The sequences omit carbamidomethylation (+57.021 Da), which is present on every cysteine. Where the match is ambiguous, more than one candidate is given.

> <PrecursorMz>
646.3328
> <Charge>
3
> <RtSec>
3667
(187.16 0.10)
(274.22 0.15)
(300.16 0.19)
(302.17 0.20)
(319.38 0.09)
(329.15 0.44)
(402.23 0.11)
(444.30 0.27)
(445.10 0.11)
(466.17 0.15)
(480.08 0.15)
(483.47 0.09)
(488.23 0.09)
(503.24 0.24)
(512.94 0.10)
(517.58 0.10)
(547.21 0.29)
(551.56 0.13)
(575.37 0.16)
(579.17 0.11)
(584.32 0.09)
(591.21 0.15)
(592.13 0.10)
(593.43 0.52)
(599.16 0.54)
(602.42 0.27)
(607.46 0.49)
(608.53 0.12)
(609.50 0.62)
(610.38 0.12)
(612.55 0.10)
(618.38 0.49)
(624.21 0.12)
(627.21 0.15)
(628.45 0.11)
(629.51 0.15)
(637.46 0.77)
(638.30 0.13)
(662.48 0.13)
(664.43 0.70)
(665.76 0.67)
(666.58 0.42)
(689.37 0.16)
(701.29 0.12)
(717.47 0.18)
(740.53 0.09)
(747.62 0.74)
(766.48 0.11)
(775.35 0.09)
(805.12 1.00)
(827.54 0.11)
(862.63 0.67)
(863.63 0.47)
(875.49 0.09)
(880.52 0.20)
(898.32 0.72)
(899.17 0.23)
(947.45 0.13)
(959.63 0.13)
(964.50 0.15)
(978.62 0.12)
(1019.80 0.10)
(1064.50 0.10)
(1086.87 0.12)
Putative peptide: AAWDYGPFGVELKENIK (firm)
Modified residues: none | Chemical formula: C91H133N21O26 | Intensity explained: 43% | Bonds covered: 8 of 16 | Observed mass: 1935.977 Da | Residues the ladder does not order: P7-G9, E11-K13, E14-K17
Identified fragments:
y14++	805.12
y11++	637.46
y13++	747.62
y15++	898.32
b6+	664.43
y12++	665.76
y15+++	599.16
b5+	607.46
b3+	329.15
b4+	444.30
y4+	503.24
b5+ isotope	608.53
b4+ isotope	445.10
b10+	1064.50
b9++	483.47

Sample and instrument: The origin of the sample is Cutibacterium granulosum DSM 20700. Digestion of the proteins employed trypsin. Instrument and fragmentation method: Orbitrap Fusion Lumos, CID. Fragment masses are of low resolution, good to about 0.5 m/z.